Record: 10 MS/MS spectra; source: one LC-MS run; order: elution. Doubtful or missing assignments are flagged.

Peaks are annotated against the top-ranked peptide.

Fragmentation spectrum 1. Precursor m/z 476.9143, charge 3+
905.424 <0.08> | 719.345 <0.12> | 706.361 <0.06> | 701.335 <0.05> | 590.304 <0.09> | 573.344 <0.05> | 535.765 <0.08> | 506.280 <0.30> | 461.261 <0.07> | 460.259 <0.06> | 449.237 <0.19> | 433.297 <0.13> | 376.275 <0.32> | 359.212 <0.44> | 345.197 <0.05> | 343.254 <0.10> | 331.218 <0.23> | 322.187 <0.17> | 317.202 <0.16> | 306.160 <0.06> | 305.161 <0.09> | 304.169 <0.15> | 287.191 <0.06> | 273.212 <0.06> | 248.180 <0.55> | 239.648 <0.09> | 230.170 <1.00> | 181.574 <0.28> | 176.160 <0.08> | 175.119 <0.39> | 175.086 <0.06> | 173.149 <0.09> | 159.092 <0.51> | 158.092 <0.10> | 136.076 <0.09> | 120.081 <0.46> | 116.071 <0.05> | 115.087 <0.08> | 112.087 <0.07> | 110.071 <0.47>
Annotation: y1 +R at 175.119, y2 +F at 322.187, y3^2 +R at 239.648, y4^2 +E at 304.169, b1 +(+229.16)-E at 359.212, b2 +F at 506.280, y1-17 at 158.092, y2-17 at 305.161, y3-17 at 461.261, y4-17 at 590.304, y5-17 at 719.345, y6-17 at 905.424, a1 at 331.218, imm R-17 at 112.087, imm F at 120.081, imm W at 159.092, cleaved tag at 230.170
Peptide: (+229.16)-EFWEERFR with an M+1 precursor, very high, 99%
Explained intensity: 58%
Cleavages seen: 6 of 7
Protein's organism: Mus musculus
Precursor neutral mass: 1427.721 Da (M+1 peak)

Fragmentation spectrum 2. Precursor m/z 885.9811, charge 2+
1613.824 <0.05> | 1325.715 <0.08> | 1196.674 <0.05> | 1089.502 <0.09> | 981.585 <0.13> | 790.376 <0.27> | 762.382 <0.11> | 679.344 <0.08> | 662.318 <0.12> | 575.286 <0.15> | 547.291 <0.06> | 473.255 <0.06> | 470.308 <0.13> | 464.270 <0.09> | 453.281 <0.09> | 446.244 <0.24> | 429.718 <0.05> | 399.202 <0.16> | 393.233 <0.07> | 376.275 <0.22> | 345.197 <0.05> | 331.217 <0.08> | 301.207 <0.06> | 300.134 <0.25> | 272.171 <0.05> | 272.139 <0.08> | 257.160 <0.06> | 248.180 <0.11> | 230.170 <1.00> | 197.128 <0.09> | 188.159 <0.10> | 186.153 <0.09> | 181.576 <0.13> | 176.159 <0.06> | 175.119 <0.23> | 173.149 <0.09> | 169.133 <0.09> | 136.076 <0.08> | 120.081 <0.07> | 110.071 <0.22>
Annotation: y1 +R at 175.119, y4 +PVV at 470.308, y8 at 981.585, y10 +SQ at 1196.674, y11 +E at 1325.715, b1 +(+229.16)-T at 331.217, b2 +D at 446.244, b3 +E at 575.286, b4 +S at 662.318, b5 +Q at 790.376, b7 +PW(+15.99) at 1089.502, y2-17 at 257.160, y4-17 at 453.281, a3 at 547.291, a5 at 762.382, internal PW(+15.99)V at 399.202, cleaved tag at 230.170
Peptide: (+229.16)-TDESQPW(+15.99)VLPVVR, moderate, 70%; (+229.16)-TDESQP(+15.99)WVLPVVR, very low, 5%
Positional isomers that this scan does not fully resolve.
Precursor neutral mass: 1769.948 Da

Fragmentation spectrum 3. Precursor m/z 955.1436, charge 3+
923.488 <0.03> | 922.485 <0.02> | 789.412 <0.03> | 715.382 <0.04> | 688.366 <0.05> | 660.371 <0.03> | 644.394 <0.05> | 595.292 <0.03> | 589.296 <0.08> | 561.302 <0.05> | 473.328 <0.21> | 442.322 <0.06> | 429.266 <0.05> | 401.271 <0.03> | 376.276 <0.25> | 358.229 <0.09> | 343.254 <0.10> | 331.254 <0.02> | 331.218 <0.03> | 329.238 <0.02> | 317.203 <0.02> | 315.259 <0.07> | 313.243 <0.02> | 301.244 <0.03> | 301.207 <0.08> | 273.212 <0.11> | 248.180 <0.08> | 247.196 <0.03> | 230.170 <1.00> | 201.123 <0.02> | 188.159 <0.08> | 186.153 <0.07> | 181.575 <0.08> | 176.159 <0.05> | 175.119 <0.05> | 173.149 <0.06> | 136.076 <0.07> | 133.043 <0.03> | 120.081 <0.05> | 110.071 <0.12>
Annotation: y1 +K(+229.16) at 376.276, y2 +P at 473.328, y4 +GN at 644.394, y6 +YD at 922.485, b1 +(+229.16)-A at 301.207, b2 +G at 358.229, b3 +A at 429.266, b4 +C(+57.02) at 589.296, b5 +V at 688.366, b6 +T at 789.412, a1 at 273.212, a3 at 401.271, a4 at 561.302, a5 at 660.371, imm F at 120.081, imm C(cam) at 133.043, imm Y at 136.076, cleaved tag at 230.170, y6 isotope at 923.488
Peptide: (+229.16)-AGAC(+57.02)VTSESTVMRDVFYDGNPK(+229.16) with an M+1 precursor, high, 90%
Explained intensity: 68%
Cleavages seen: 10 of 21
Protein's organism: Mus musculus
Precursor neutral mass: 2862.409 Da (M+1 peak)

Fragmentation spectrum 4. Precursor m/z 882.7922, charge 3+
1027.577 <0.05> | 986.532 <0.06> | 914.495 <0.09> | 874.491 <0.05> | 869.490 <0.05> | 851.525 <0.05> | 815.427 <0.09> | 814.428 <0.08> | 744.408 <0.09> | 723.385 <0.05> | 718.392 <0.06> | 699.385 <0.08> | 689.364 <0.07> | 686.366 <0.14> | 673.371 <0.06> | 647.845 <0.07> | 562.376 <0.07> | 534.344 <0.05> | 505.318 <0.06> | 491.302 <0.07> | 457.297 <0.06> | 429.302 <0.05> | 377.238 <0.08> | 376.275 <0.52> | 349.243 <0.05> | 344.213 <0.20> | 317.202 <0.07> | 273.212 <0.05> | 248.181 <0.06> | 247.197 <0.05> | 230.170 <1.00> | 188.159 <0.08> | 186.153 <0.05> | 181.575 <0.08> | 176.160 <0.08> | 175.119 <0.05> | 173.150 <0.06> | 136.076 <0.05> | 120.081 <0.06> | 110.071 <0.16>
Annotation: y1 +K(+229.16) at 376.275, y2 +E at 505.318, y3 +W(+31.99) at 723.385, b9^2 at 647.845, b10-18^2 at 689.364, imm F at 120.081, cleaved tag at 230.170
Peptide: (+229.16)-RTFLETSTETALTNEW(+31.99)EK(+229.16), low, 40%
Precursor neutral mass: 2645.355 Da

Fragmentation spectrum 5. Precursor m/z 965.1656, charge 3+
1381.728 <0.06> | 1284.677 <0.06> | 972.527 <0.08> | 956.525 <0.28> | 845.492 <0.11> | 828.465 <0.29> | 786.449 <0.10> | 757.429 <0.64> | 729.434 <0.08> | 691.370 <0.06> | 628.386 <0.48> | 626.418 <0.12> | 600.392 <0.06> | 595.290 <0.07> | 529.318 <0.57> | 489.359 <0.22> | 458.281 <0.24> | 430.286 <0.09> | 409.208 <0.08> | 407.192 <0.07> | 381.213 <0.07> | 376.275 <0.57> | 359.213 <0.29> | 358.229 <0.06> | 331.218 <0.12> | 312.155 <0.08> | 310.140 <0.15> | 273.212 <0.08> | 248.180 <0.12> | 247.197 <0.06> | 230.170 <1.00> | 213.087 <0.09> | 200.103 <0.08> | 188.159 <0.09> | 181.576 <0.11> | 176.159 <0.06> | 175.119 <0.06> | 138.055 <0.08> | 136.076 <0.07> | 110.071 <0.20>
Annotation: y1 +K(+229.16) at 376.275, y2 +I at 489.359, y3 +H at 626.418, y4 +C(+57.02) at 786.449, y5 +W at 972.527, b1 +(+229.16)-E at 359.213, b2 +V at 458.281, b3 +A at 529.318, b4 +V at 628.386, b5 +E at 757.429, b6 +A at 828.465, b7 +Q at 956.525, a1 at 331.218, a2 at 430.286, a4 at 600.392, a5 at 729.434, internal AQ at 200.103, internal PD at 213.087, internal PPD at 310.140, internal PDV at 312.155, internal PPPD at 407.192, internal PPDV at 409.208, internal PPDVW at 595.290, imm H at 110.071, cleaved tag at 230.170
Peptide: (+229.16)-EVAVEAQVEC(+57.02)APPPDVWC(+57.02)HIK(+229.16) with an M+1 precursor, very high, 99%
Explained intensity: 84%
Cleavages seen: 12 of 20
Protein's organism: Mus musculus
Precursor neutral mass: 2892.475 Da (M+1 peak)

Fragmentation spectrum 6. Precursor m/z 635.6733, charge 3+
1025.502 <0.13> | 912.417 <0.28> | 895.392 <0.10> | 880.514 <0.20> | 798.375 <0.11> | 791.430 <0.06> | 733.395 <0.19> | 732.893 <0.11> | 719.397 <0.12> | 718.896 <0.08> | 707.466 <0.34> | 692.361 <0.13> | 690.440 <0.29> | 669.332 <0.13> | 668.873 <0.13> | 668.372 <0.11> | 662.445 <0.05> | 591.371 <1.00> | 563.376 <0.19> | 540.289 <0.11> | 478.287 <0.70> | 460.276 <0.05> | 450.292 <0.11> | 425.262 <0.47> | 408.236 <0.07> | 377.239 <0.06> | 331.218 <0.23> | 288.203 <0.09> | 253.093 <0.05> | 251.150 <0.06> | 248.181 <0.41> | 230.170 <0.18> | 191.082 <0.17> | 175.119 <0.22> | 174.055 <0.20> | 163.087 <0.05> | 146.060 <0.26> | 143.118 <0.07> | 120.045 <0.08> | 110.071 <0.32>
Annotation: y1 +R at 175.119, y2 +L at 288.203, y3 +H at 425.262, y4 +D at 540.289, y5 +E at 669.332, y6 +E at 798.375, y7 +N at 912.417, y8 +I at 1025.502, b1 +(+229.16)-T at 331.218, b2 +F at 478.287, b3 +L at 591.371, b4 +V at 690.440, b5 +W(+3.99) at 880.514, y3-17 at 408.236, y7-17 at 895.392, b2-18 at 460.276, a2 at 450.292, a3 at 563.376, a4 at 662.445, internal HL at 251.150, internal DH at 253.093, imm H at 110.071, cleaved tag at 230.170
Peptide: (+229.16)-TFLVW(+3.99)INEEDHLR, high, 90%
Explained intensity: 67%
Cleavages seen: 12 of 12
Protein's organism: Mus musculus
Precursor neutral mass: 1903.998 Da

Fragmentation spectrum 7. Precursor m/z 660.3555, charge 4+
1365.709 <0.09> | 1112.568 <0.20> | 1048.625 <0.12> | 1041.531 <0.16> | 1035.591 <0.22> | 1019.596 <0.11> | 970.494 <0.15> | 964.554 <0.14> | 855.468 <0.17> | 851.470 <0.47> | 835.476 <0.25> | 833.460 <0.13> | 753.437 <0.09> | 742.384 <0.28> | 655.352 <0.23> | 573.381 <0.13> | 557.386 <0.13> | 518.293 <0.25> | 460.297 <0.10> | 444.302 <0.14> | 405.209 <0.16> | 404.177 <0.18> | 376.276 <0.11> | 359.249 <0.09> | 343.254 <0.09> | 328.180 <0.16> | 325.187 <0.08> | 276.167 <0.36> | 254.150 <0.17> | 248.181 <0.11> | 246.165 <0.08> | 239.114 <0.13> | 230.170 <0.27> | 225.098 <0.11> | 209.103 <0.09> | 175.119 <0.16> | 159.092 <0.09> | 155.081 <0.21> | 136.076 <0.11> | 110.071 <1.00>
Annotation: no assignments
Peptide: no peptide assigned
Precursor neutral mass: 2637.393 Da

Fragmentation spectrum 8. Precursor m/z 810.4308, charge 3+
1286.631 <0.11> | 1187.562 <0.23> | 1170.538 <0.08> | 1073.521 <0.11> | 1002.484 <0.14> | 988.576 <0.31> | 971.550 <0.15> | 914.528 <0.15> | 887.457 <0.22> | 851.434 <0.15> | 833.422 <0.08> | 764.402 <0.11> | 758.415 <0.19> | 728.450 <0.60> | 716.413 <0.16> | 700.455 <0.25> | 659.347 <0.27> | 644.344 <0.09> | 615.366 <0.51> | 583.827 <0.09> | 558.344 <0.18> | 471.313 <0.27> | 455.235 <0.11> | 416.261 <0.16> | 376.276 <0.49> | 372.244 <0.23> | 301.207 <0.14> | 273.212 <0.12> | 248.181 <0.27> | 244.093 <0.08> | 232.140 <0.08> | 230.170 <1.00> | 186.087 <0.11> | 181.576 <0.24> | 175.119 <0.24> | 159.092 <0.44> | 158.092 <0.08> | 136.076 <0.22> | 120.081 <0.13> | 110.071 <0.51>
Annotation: y1 +K(+229.16) at 376.276, b4 at 764.402, b5 +S at 851.434, y5-64 at 716.413, y7-18 at 988.576, b5-18 at 833.422, imm Y at 136.076, cleaved tag at 230.170
Peptide: (+229.16)-YIEESIGESANLLGAM(+15.99)EK(+229.16) with an M+1 precursor, low, 55%; (+229.16)-LQGQWGARRGQQGSLWDTR, very low, 15%
The fragments do not clearly separate these candidates.
Precursor neutral mass: 2428.271 Da (M+1 peak)

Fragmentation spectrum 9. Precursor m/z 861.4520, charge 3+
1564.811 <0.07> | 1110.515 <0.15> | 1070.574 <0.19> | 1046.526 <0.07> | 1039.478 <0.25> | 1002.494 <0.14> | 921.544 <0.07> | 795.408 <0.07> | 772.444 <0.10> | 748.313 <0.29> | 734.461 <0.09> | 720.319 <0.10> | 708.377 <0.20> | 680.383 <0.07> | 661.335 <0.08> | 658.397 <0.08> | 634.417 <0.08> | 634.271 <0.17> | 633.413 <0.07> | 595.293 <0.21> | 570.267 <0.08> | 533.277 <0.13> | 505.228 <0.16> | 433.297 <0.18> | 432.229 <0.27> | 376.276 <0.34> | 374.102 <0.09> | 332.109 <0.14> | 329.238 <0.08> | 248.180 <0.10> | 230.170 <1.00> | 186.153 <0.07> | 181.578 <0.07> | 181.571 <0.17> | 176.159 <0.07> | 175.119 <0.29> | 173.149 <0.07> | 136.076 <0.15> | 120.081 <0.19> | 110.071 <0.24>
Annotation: y1 +R at 175.119, b2 +(+229.16)-SD at 432.229, b3 +Y at 595.293, b4 +I at 708.377, b5 +S at 795.408, b7 +ED at 1039.478, b8 +A at 1110.515, y9-17 at 1070.574, a4 at 680.383, internal SED at 332.109, imm F at 120.081, imm Y at 136.076, cleaved tag at 230.170
Peptide: (+229.16)-SDYISEDALASLPGFREIVNR with an M+1 precursor, high, 85%; (+229.16)-SDYISEDALASLPGFREIVN(+0.98)R, very low, 5%
The extra dalton could be deamidation or an isotope peak.
Explained intensity: 49%
Cleavages seen: 7 of 20
Protein's organism: Mus musculus
Precursor neutral mass: 2581.334 Da (M+1 peak)

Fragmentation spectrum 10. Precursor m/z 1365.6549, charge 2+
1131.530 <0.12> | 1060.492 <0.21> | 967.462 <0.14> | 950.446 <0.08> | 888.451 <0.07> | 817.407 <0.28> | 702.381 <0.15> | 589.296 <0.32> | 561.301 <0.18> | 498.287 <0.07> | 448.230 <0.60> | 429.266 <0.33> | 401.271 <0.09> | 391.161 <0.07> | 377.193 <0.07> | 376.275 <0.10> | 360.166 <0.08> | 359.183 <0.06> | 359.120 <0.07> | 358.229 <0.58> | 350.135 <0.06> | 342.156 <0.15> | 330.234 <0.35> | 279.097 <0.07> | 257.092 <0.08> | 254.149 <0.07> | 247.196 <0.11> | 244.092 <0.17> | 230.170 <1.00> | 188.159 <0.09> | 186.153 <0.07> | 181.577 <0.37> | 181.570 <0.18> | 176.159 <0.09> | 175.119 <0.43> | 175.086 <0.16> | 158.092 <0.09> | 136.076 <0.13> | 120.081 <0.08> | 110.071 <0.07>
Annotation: y1 +R at 175.119, y2 +W(+15.99) at 377.193, y3 +A at 448.230, y7 at 967.462, b1 +(+229.16)-Q at 358.229, b2 +A at 429.266, b3 +C(+57.02) at 589.296, b4 +L at 702.381, b5 +D at 817.407, b7 +QD at 1060.492, b8 +A at 1131.530, y1-17 at 158.092, y2-18 at 359.183, y2-17 at 360.166, a1 at 330.234, a2 at 401.271, a3 at 561.301, internal DQ at 244.092, internal YD at 279.097, internal SFD at 350.135, internal DQD at 359.120, internal FDQ at 391.161, imm F at 120.081, imm Y at 136.076, cleaved tag at 230.170
Peptide: (+229.16)-QAC(+57.02)LDQDAVIASFDQLYDAW(+15.99)R, high, 90%
Explained intensity: 77%
Cleavages seen: 11 of 20
Protein's organism: Mus musculus
Precursor neutral mass: 2729.295 Da

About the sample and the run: Taxonomy: Mus musculus. The sample: strain: C57BL/6J background; material: hippocampus; time: postnatal day 20; extract: total proteome (phospho-enrichment flow-through), high-pH reversed-phase fraction; tmt mix: 5 control and 5 Ndr1/2 double knockout hippocampi; fraction: high-pH fraction 4. The proteins had been digested by trypsin. The measurements used Orbitrap Eclipse as the mass spectrometer and HCD for fragmentation.